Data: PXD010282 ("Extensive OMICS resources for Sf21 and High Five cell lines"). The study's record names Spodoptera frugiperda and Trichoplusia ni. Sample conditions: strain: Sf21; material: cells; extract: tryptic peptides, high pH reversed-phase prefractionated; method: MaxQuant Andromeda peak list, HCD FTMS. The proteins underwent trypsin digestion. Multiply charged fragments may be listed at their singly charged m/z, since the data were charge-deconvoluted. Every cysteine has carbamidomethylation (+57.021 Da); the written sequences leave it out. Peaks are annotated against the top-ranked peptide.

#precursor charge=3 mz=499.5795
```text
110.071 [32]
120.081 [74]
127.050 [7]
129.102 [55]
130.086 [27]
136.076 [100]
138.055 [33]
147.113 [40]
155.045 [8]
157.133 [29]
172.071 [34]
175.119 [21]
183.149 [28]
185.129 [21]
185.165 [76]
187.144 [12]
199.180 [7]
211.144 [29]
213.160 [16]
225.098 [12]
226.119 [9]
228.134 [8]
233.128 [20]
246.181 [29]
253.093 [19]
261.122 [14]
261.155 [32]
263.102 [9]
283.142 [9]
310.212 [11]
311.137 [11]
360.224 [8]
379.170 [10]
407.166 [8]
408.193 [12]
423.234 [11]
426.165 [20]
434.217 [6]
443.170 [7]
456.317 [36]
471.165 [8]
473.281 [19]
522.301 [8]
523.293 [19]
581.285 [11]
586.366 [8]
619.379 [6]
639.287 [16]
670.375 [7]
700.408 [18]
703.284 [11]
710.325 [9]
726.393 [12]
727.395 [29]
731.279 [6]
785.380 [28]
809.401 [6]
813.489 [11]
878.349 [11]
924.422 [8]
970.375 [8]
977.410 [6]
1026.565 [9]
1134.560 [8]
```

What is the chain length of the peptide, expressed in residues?
It has 12 residues.

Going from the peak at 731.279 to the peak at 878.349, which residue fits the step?
The gap is 147.070, which matches phenylalanine (F), residue mass 147.068.

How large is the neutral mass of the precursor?
The neutral mass is 1495.717 Da, from (m/z − 1.00728) × 3.

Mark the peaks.
147.113: y1; 246.181: y2; 456.317: y4; 619.379: y5; 1026.565: y8; 471.165: b4; 731.279: b6; 878.349: b7; 129.102: y1-H2O; 130.086: y1-NH3; 407.166: b4-CH4SO; 977.410: b8-CH4SO; 443.170: a4; 703.284: a6; 310.212: int(PIV); 408.193: int(PYF); 110.071: immonium H; 120.081: immonium F; 136.076: immonium Y

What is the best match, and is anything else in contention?
AM[Oxidation]DHPYFYPIVK [95%]

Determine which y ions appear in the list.
y1, y2, y4, y5 and y8.

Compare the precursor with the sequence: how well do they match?
Error -0.2 ppm vs. calculated m/z 499.5796.

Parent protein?
Casein kinase II subunit alpha (O76484, Spodoptera frugiperda), residues 318 to 329 (shared; other genes: 2).